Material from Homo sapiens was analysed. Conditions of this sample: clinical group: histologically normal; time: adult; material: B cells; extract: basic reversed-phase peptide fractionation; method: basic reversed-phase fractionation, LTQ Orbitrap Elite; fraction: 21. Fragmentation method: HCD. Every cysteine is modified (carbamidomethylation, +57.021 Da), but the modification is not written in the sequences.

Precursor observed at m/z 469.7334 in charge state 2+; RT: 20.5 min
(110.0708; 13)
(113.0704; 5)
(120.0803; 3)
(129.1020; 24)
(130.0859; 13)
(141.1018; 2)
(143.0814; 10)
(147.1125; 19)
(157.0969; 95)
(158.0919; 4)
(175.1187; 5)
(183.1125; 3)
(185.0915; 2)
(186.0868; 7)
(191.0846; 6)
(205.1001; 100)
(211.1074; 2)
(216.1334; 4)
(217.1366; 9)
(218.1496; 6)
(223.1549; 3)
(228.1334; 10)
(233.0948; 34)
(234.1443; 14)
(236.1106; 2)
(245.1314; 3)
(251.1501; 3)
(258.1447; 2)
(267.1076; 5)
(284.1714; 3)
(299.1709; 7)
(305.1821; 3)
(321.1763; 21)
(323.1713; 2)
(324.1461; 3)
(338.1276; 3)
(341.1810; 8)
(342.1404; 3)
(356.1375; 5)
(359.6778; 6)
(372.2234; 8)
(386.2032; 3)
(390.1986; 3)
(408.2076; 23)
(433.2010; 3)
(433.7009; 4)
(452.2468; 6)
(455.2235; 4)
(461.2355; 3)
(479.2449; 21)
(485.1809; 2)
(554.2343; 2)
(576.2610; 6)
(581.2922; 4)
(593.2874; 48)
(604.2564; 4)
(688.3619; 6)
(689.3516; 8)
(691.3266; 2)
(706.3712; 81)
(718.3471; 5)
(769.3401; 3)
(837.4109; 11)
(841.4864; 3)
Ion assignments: 129.1020 (y1-H2O) | 130.0859 (y1-NH3) | 147.1125 (y1) | 158.0919 (internal-NA-CO) | 186.0868 (internal-NA) | 205.1001 (a2) | 216.1334 (y2-H2O) | 217.1366 (internal-ML-CO) | 228.1334 (internal-LN) | 233.0948 (b2) | 234.1443 (y2) | 245.1314 (internal-ML) | 299.1709 (internal-LNA) | 321.1763 (y3) | 386.2032 (internal-LNAS) | 390.1986 (y4-H2O) | 408.2076 (y4) | 461.2355 (y5-H2O) | 479.2449 (y5) | 576.2610 (y6-NH3) | 593.2874 (y6) | 688.3619 (y7-H2O) | 689.3516 (y7-NH3) | 706.3712 (y7) | 837.4109 (y8)
ID: TMLNASSSK (very strong, 99%)
Modified residues: none
Chemical formula: C37H67N11O15S
Precursor error: -1.7 ppm
Protein: ATP-dependent DNA helicase Q1 (RECQL, P46063)
Neutral mass: 937.452 Da